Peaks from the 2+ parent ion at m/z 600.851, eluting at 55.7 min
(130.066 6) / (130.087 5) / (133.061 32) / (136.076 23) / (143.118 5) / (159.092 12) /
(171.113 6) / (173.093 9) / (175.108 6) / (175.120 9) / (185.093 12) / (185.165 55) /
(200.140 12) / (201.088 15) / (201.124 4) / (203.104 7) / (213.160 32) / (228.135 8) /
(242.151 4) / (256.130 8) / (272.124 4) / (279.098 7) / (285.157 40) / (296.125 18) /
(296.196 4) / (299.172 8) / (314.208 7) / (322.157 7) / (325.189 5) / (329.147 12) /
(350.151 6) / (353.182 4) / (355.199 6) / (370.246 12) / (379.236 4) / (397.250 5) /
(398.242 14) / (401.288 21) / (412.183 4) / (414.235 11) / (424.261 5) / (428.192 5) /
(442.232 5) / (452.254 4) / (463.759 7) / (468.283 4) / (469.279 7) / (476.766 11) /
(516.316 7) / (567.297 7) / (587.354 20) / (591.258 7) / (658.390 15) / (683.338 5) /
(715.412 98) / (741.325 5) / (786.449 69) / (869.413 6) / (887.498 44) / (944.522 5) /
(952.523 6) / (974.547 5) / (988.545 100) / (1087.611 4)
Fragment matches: y1 +R at 175.120; y3 +LL at 401.288; y4 +D at 516.316; y5 +A at 587.354; y6 +A at 658.390; y7 +G at 715.412; y8 +A at 786.449; y9 +T at 887.498; y10 +T at 988.545; y11 +V at 1087.611; b2 +LV at 213.160; b3 +T at 314.208; b3-H2O at 296.196; b4-H2O at 397.250; b5-H2O at 468.283; a2 at 185.165; TA internal at 173.093; TT-CO internal at 175.108; TT-H2O internal at 185.093; VT internal at 201.124; TT internal at 203.104
Proposed peptides:
#1 LVTTAGAADLLR, confident
Chemical formula: C52H93N15O17
Calculated mass: 1199.6874 Da
Intensity explained: 58%
Cleavages seen: 10 of 11
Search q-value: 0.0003
Precursor neutral mass: 1199.687 Da

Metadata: Proteolytic enzyme: trypsin. Instrument = Q Exactive; fragmentation = HCD.